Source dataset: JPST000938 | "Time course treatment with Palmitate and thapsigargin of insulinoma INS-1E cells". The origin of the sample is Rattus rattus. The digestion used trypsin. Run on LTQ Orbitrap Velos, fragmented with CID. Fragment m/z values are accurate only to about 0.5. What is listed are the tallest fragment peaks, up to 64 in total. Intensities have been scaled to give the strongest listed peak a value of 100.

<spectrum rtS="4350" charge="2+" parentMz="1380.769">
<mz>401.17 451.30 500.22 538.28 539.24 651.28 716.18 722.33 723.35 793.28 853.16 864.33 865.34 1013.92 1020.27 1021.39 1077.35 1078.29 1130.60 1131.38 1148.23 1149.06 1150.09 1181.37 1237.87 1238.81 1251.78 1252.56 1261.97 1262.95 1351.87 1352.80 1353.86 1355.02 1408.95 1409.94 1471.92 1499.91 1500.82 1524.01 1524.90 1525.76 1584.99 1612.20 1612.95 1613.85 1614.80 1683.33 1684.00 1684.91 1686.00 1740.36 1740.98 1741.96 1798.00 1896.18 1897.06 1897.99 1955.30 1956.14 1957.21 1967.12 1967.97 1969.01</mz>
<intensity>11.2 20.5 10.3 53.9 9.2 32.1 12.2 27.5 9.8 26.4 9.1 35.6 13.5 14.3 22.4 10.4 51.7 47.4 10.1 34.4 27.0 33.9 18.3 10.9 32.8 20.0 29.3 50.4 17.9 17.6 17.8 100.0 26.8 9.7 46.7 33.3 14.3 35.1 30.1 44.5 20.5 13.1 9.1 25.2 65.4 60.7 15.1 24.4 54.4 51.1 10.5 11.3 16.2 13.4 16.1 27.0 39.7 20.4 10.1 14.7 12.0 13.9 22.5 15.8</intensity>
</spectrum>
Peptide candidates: {"[Acetyl]-TDAAVSFAK[iTRAQ8plex]DFLAGGVAAAISK[iTRAQ8plex]": "99%"}
Mods: acetylation on the N-terminus, an iTRAQ 8-plex tag on K9 and an iTRAQ 8-plex tag on K22; Explained intensity: 69%; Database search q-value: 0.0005; Neutral mass: 2759.523 Da
Annotated peaks: 401.17 b(4), 451.30 y(1), 500.22 b(5), 538.28 y(2), 539.24 y(2) 13C, 651.28 y(3), 722.33 y(4), 723.35 y(4) 13C, 1020.27 b(18)++, 1131.38 y(17)++, 1149.06 y(10), 1150.09 y(10) 13C, 1237.87 b(9), 1238.81 b(9) 13C, 1251.78 y(20)++, 1261.97 y(11), 1262.95 y(11) 13C, 1352.80 b(10), 1353.86 b(10) 13C, 1408.95 y(12), 1409.94 y(12) 13C, 1499.91 b(11), 1500.82 b(11) 13C, 1524.01 y(13), 1524.90 y(13) 13C, 1584.99 a(12), 1612.95 b(12), 1613.85 b(12) 13C, 1684.00 b(13), 1684.91 b(13) 13C, 1740.98 b(14), 1741.96 b(14) 13C, 1798.00 b(15), 1897.06 b(16), 1897.99 b(16) 13C, 1956.14 y(14), 1957.21 y(14) 13C, 1967.97 b(17), 1969.01 b(17) 13C